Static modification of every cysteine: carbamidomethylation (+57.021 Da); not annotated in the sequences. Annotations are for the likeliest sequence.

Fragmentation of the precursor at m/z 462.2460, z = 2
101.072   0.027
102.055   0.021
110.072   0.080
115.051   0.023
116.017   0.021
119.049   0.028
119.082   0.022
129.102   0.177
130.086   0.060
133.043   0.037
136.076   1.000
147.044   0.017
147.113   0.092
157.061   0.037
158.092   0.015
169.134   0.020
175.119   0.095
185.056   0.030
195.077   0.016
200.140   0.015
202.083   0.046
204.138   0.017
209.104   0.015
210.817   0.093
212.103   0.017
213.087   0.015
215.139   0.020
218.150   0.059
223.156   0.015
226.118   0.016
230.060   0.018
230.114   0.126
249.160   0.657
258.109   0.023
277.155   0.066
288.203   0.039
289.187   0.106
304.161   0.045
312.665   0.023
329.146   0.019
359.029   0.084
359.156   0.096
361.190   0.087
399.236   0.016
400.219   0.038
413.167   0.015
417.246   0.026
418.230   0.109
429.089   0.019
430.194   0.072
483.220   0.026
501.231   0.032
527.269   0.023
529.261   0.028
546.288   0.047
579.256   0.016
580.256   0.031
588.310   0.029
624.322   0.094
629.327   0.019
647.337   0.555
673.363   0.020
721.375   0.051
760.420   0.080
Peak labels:
m/z 147.113: y1 +K
m/z 218.150: y2 +A
m/z 289.187: y3 +A
m/z 418.230: y4 +E
m/z 546.288: y5 +Q
m/z 647.337: y6 +T
m/z 760.420: y7 +I
m/z 277.155: b2 +YI
m/z 129.102: y1-H2O
m/z 130.086: y1-NH3
m/z 200.140: y2-H2O
m/z 400.219: y4-H2O
m/z 529.261: y5-NH3
m/z 629.327: y6-H2O
m/z 249.160: a2
m/z 212.103: int(TQ-H2O)
m/z 215.139: int(IT)
m/z 230.114: int(TQ)
m/z 258.109: int(QE)
m/z 329.146: int(QEA)
m/z 359.156: int(TQE)
m/z 430.194: int(TQEA)
m/z 101.072: immonium Q
m/z 102.055: immonium E
m/z 136.076: immonium Y
Sequence: YITQEAAK (prob. 0.99)
Modifications: none | Formula: C41H66N10O14 | Error: +1.6 ppm | Matched intensity: 72% | Bond coverage: 7 of 7 | Neutral mass: 922.477 Da

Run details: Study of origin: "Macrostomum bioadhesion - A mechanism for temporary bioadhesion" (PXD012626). The material is from Macrostomum lignano. The study identifies the proteins behind temporary adhesion in the flatworm Macrostomum lignano. Adhesive footprints from intact and tail-amputated worms, deglycosylated tail tissue, and lectin PNA pull-downs with blocked-lectin controls were analysed by LC-MS/MS after digestion with different proteases. Experimental condition: strain: DV1; material: tail tissue; extract: deglycosylated. Protease: trypsin. MS/MS on Q Exactive, fragmentation by HCD.